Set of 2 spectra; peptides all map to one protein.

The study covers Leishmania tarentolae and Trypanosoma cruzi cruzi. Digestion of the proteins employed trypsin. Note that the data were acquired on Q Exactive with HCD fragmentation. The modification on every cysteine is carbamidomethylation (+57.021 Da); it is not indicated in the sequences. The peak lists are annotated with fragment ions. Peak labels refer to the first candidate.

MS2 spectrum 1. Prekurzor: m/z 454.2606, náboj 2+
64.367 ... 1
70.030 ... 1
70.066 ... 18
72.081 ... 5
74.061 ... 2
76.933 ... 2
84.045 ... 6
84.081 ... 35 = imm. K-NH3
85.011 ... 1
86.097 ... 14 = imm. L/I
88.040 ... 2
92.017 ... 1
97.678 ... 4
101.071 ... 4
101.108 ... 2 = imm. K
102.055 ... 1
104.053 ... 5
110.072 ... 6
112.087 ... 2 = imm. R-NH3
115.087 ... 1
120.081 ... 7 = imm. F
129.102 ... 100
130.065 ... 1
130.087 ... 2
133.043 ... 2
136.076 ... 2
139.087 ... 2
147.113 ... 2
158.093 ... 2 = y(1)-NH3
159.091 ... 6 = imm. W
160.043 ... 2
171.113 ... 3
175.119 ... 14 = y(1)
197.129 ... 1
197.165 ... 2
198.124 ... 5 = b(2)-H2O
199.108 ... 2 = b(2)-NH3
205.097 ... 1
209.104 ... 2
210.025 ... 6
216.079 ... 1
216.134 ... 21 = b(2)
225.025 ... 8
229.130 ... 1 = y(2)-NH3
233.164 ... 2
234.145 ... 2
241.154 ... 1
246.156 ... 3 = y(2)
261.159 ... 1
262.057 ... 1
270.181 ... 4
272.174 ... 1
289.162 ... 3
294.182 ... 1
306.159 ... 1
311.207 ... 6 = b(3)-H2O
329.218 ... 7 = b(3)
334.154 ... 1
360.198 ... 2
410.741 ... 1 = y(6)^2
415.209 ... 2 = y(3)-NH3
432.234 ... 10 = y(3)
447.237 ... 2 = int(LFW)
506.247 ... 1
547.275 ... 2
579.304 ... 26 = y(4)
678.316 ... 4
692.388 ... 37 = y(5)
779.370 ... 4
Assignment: SKLFWAR
Probability correct: 0.99

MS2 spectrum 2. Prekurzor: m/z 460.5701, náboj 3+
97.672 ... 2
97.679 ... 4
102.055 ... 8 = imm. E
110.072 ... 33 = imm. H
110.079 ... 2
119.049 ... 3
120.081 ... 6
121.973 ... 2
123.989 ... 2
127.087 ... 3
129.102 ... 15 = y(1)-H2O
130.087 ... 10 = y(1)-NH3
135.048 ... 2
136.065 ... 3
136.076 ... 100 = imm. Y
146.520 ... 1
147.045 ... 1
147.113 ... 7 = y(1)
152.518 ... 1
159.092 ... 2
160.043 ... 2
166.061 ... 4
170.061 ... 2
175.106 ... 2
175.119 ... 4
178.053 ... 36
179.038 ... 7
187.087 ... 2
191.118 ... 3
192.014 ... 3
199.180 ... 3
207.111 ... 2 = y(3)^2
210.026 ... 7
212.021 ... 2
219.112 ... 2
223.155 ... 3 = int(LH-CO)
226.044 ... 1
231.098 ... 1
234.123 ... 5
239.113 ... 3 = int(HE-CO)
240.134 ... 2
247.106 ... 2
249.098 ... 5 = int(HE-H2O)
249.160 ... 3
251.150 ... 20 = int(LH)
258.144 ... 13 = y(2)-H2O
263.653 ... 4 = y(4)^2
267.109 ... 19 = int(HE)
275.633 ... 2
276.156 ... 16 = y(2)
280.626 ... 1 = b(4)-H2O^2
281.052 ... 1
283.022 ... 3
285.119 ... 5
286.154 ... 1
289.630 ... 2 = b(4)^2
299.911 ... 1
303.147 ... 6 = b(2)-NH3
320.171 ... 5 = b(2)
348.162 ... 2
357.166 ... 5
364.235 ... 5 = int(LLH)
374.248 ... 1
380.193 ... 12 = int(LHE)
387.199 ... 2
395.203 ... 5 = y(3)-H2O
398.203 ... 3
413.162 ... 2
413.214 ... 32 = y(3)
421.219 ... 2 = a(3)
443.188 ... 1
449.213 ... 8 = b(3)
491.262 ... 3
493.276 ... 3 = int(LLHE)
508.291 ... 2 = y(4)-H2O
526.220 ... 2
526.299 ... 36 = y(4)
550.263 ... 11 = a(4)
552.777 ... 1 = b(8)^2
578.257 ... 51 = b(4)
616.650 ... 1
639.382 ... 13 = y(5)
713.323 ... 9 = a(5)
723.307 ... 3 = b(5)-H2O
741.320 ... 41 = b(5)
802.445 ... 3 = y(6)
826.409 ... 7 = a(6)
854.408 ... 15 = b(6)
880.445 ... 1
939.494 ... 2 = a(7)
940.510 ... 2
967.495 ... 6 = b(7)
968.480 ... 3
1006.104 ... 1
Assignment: YREEYLLHEK
Probability correct: 0.99

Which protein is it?
Uncharacterized protein (LtaPh_3432800, A0A640KTP6, Leishmania tarentolae).

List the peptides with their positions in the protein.
SKLFWAR (48-54), YREEYLLHEK (116-125).

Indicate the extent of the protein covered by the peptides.
The coverage comes to 17 of 150 residues, or 11%.